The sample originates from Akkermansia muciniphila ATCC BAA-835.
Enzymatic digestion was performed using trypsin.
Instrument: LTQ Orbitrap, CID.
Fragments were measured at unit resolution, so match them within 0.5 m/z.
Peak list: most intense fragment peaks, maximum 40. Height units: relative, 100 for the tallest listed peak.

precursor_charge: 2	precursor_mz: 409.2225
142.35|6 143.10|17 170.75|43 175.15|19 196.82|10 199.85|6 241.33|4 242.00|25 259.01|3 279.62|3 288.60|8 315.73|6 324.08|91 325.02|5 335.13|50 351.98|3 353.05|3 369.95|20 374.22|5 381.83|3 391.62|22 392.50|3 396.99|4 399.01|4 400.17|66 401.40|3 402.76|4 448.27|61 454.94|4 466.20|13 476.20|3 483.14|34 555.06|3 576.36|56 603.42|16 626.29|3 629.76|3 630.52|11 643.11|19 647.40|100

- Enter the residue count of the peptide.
  7 residues long.

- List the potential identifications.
  GLAQLC[+57.0215]R (99%)

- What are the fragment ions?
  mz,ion
143.10,a2
170.75,b2
175.15,y1
242.00,b3
288.60,y4²⁺
324.08,y5²⁺
335.13,y2
351.98,b4-H2O
353.05,b4-NH3
369.95,b4
400.17,precursor-H2O²⁺
448.27,y3
466.20,b5-NH3
483.14,b5
576.36,y4
626.29,b6-NH3
643.11,b6
647.40,y5

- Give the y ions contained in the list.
  y1, y2, y3, y4 and y5.